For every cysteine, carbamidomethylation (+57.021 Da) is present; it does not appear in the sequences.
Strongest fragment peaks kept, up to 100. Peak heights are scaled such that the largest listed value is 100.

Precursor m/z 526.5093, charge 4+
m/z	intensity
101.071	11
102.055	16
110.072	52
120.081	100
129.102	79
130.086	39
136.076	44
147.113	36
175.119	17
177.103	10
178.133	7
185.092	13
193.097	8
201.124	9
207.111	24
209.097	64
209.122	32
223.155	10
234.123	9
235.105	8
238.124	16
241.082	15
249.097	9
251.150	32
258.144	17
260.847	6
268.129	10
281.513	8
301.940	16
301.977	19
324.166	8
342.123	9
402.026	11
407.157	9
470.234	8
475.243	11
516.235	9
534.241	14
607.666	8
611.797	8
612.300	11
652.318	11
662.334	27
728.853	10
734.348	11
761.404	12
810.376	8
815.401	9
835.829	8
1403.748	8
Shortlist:
1. LHSHATSFGFQEVKEEEK (prob. 0.99)
Mods: none; Molecular formula: C93H139N25O31; Monoisotopic mass: 2102.0069 Da; Intensity explained: 59%; Bonds covered: 9 of 17; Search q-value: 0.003; Source protein: 2-methoxy-6-polyprenyl-1,4-benzoquinol methylase, mitochondrial (COQ5, Q9LVC8); Protein positions: 24-41; Species: Arabidopsis thaliana; Order taken from the database: L1-H2, S3-H4, A5-T6, G9-E12
Matched peaks: imm(Q) 101.071, imm(E) 102.055, imm(H) 110.072, imm(F) 120.081, y_1-18 129.102, y_1-17 130.086, y_1 147.113, int(SF-28) 207.111, a_2 223.155, int(SF) 235.105, b_4(2+) 238.124, b_2 251.150, y_2-18 258.144, b_6(2+) 324.166, b_4 475.243, y_4-18 516.235, y_4 534.241, y_10(2+) 611.797, y_10(2+) isotope 612.300, y_5 662.334, y_12(2+) 728.853, b_7 734.348, y_6 761.404

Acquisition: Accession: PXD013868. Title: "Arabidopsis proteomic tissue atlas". Sampled organism(s): Arabidopsis thaliana. Recorded for this sample: strain: Columbia-0; genotype: wild type. Proteolytic enzyme: trypsin. Acquisition details: instrument Q Exactive HF, fragmentation HCD.